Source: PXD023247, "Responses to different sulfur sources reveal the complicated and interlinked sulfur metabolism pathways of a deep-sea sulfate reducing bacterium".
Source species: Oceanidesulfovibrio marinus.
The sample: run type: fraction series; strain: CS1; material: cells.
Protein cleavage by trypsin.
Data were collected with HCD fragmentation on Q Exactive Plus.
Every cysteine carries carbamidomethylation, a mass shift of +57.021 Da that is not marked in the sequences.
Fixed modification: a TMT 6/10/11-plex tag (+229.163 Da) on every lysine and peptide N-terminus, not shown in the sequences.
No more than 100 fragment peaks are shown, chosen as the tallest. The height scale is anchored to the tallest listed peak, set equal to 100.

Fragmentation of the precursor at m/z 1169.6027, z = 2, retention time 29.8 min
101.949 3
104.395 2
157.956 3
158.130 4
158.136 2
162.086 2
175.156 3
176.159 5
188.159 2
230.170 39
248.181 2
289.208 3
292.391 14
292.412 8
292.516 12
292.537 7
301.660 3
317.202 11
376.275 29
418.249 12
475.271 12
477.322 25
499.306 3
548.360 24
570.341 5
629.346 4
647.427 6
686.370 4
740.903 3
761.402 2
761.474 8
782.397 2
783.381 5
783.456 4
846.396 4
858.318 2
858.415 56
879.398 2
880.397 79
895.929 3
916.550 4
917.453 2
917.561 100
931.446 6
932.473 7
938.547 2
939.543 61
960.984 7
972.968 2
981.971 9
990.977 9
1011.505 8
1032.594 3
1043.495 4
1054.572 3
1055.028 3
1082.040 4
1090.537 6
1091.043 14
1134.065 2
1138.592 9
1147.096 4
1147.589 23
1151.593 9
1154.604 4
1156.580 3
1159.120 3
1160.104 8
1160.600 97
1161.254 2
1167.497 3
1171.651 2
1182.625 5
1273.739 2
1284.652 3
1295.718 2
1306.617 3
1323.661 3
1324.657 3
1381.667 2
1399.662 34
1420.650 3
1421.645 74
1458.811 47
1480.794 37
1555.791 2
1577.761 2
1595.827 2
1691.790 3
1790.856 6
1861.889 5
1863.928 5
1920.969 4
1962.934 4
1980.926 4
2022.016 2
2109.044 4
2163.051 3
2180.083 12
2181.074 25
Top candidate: STGPGGGDGGALGADGVNVATK with a sodium ion in place of a proton (+21.982 Da) (unlocalised)
Probability: 90%
Protein match: Outer membrane homotrimeric porin (DQK91_00960, A0A6P1ZL49); Residues: 91-112; Precursor neutral mass: 2337.191 Da
Peak assignments:
230.170,whole tag
289.208,a1
317.202,b1
376.275,y1
418.249,b2
475.271,b3
477.322,y2
548.360,y3
629.346,b5
647.427,y4
686.370,b6
740.903,y14++
761.474,y5
858.415,b8
917.561,y7
932.473,y19++
960.984,y20++
1011.505,y21++
1043.495,b11
1054.572,y8
1156.580,b12
1160.600,parent-H2O++
1182.625,y10
1284.652,b14
1295.718,y11
1421.645,b15
1480.794,y14
1577.761,b17
1595.827,y15
1691.790,b18
1790.856,b19
1861.889,b20
1863.928,y19
1920.969,y20
1962.934,b21
2022.016,y21